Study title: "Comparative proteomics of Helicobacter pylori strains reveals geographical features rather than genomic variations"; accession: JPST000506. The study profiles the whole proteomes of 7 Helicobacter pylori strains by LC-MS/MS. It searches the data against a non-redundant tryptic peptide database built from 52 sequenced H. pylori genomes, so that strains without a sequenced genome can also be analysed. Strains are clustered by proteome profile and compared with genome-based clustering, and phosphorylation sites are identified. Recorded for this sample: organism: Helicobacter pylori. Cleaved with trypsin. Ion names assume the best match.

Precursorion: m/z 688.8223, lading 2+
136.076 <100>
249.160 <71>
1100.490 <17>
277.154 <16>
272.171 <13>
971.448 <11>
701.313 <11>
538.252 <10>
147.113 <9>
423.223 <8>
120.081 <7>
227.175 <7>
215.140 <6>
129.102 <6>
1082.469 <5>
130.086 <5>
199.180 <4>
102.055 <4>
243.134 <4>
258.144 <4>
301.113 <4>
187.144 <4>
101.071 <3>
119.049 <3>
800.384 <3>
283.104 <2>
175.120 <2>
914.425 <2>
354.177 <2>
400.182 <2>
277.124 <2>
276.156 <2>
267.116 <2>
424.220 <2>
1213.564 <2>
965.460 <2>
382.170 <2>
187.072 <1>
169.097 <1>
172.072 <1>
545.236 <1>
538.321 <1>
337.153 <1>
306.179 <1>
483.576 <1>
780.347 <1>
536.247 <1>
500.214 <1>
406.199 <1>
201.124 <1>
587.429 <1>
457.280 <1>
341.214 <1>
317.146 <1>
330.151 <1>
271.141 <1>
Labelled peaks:
- imm(E), 102.06
- imm(F), 120.08
- y_1-H2O, 129.10
- y_1-NH3, 130.09
- imm(Y), 136.08
- y_1, 147.11
- internal GN, 172.07
- internal EG, 187.07
- internal LE-CO, 215.14
- internal LE, 243.13
- a_2, 249.16
- y_2-H2O, 258.14
- internal GNV, 271.14
- y_2, 276.16
- b_2, 277.15
- internal EGN-H2O, 283.10
- internal EGN, 301.11
- internal EGNV, 400.18
- b_3, 406.20
- y_3, 423.22
- y_4, 538.25
- y_5, 701.31
- y_6, 800.38
- y_7, 914.43
- y_8, 971.45
- y_9, 1100.49
- y_10, 1213.56
Peptide: YLEGNVYDFEK
Confidence in the match: confident
PTMs: none | Error: +0.3 ppm | Intensity explained: 82% | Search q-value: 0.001 | Residues the ladder does not order: none